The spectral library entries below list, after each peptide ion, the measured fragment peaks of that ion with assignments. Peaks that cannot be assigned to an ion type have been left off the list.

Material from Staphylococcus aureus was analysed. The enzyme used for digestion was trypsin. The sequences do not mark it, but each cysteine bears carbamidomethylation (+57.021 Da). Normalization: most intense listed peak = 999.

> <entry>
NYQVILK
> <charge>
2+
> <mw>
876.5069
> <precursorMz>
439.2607
| m/z | relative abundance | label |
| --- | --- | --- |
| 72.0815 | 424 | imm. V |
| 84.0448 | 241 | imm. Q-NH3 |
| 84.0813 | 666 | imm. K-NH3 |
| 86.0970 | 999 | imm. L/I |
| 87.0559 | 340 | a1 |
| 101.0714 | 216 | imm. Q |
| 129.1025 | 988 | y1-H2O |
| 130.0865 | 330 | y1-NH3 |
| 136.0759 | 495 | imm. Y |
| 147.1130 | 662 | y1 |
| 242.1861 | 79 | y2-H2O |
| 250.1188 | 683 | a2 |
| 260.1968 | 414 | y2 |
| 261.0872 | 93 | b2-NH3 |
| 278.1136 | 90 | b2 |
| 341.2170 | 79 | int QVI |
| 373.2819 | 177 | y3 |
| 391.1966 | 86 | int YQV |
| 406.1721 | 73 | b3 |
| 472.3499 | 281 | y4 |
| 583.3827 | 184 | y5-NH3 |
| 600.4091 | 187 | y5 |
Confidence: very likely
Lower-ranked matches: NYQVLLK, long shot

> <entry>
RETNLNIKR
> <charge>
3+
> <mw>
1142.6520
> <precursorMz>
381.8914
| m/z | relative abundance | label |
| --- | --- | --- |
| 84.0450 | 62 | imm. E-H2O |
| 84.0812 | 180 | imm. K-NH3 |
| 86.0970 | 999 | imm. L/I |
| 87.0558 | 158 | imm. N |
| 102.0552 | 54 | imm. E |
| 112.0872 | 21 | imm. R-NH3 |
| 175.1192 | 154 | y1 |
| 200.1394 | 27 | y3-NH3^2 |
| 228.1350 | 25 | int NL |
| 286.1505 | 42 | b2 |
| 286.1859 | 19 | y2-NH3 |
| 303.2136 | 98 | y2 |
| 322.2171 | 20 | y5^2 |
| 376.2173 | 46 | parent-NH3^3 |
| 387.1987 | 99 | b3 |
| 416.2977 | 133 | y3 |
| 473.2474 | 34 | a4 |
| 484.2172 | 20 | b4-NH3 |
| 501.2420 | 387 | b4 |
| 513.3165 | 105 | y4-NH3 |
| 530.3412 | 194 | y4 |
| 586.3291 | 37 | a5 |
| 614.3268 | 58 | b5 |
| 728.3648 | 47 | b6 |
Confidence: near certain